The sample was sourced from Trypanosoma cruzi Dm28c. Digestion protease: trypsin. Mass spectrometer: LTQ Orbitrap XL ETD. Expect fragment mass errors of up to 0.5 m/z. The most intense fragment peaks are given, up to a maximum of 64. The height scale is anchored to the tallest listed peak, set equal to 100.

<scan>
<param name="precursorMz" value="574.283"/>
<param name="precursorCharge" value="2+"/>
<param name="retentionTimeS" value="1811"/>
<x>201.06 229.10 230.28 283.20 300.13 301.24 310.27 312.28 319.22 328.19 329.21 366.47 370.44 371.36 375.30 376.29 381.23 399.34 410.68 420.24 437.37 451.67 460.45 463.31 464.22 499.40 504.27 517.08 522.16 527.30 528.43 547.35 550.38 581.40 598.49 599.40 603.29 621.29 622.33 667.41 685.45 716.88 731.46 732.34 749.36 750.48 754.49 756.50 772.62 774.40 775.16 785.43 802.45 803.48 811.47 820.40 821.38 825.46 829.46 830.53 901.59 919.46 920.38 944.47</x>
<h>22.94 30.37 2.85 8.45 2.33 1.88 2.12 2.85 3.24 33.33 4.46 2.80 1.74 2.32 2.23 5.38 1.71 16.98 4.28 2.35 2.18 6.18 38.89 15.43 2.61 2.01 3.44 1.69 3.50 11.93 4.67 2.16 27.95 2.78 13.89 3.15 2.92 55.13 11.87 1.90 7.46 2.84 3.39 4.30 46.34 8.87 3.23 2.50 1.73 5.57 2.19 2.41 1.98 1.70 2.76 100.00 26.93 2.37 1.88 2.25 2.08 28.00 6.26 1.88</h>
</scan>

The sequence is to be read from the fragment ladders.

The uncharged mass of the precursor at m/z 574.283 (2+) is 1146.551 Da.

y-ion ladder, read starting at the C-terminus, from H2O plus a proton (19.018):
y(n) 319.22: +300.20 = perhaps H + Y, or N + W (order unknown)
y(n) 376.29: +57.07 = G
y(n) 463.31: +87.02 = S
y(n) 550.38: +87.07 = S
y(n) 621.29: +70.91 = A
y(n) 749.36: +128.07 = K/Q
y(n) 820.40: +71.04 = A
y(n) 919.46: +99.06 = V
The last y ion falls 228.10 short of MH+, which corresponds to perhaps D + L/I, or E + V, or M + P, or N + N (order unknown)

Beginning at a proton (1.007), read the b ions from the N-terminus:
b2 229.10: +228.09 = perhaps D + L/I, or E + V, or M + P, or N + N (order unknown)
b3 328.19: +99.09 = V
b4 399.34: +71.15 = A
b5 527.30: +127.96 = K/Q
b6 598.49: +71.19 = A
b7 685.45: +86.96 = S
b9 829.46: +144.01 = perhaps G + S (order unknown)
b10 944.47: +115.01 = a mass that would fit D
What remains between the final b ion and the whole peptide (MH+, less water)? 185.08 = perhaps A + N, or G + K/Q (order unknown)

These steps get as far as (228.09 Da)VA(K/Q)ASSG(115.01 Da)(185.08 Da), leaving the gaps open.

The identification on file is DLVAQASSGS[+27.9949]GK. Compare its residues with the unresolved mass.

228.09: DL, 228.111 by calculation
115.01: S[+27.9949], 115.027 by calculation
185.08: GK, 185.116 by calculation
The whole peptide comes to 1146.552 Da, against 1146.551 measured.

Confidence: highly likely, 90%
Peak identities:
820.40  y9+
621.29  y7+
749.36  y8+
460.45  y10++
328.19  b3+
229.10  b2+
919.46  y10+
550.38  y6+
821.38  y9+ isotope
201.06  a2+
399.34  b4+
463.31  y5+
598.49  b6+
527.30  b5+
622.33  y7+ isotope
750.48  y8+ isotope
685.45  b7+
920.38  y10+ isotope
376.29  y4+
528.43  b5+ isotope
732.34  y8-NH3+
410.68  y9++
319.22  y3+
754.49  b8-H2O+
599.40  b6+ isotope
603.29  y7-H2O+
581.40  b6-NH3+
811.47  b9-H2O+
464.22  y5+ isotope
300.13  a3+
375.30  y8++
310.27  b3-H2O+
499.40  a5+
667.41  b7-H2O+
829.46  b9+
944.47  b10+
381.23  b4-H2O+